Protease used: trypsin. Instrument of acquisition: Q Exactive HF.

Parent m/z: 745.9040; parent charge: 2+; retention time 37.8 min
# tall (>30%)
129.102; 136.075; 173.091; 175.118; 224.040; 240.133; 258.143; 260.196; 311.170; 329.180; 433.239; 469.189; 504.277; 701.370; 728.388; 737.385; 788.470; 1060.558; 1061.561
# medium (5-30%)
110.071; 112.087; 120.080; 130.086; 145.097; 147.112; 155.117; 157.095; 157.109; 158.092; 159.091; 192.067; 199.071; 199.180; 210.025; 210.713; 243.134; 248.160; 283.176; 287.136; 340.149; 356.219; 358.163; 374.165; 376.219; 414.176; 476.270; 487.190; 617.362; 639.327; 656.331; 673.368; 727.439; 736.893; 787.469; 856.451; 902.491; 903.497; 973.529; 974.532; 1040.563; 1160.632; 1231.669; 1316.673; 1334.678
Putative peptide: RQIEEISIAFER (confidence 90%)
Formula: C65H107N19O21
Explained intensity: 20%
Bond coverage: 5 of 11
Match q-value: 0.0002
Residues the ladder does not order: Q2-E5, I6-S7, I8-A9, F10-E11
Assigned peaks: 112.087 -> imm R-NH3 | 120.080 -> imm F | 158.092 -> y1-NH3 | 175.118 -> y1 | 287.136 -> y2-NH3 | 476.270 -> b8-H2O++ | 656.331 -> b5 | 736.893 -> p-H2O++ | 737.385 -> p-NH3++ | 856.451 -> b7 | 1040.563 -> b9 | 1316.673 -> b11 | 1334.678 -> y11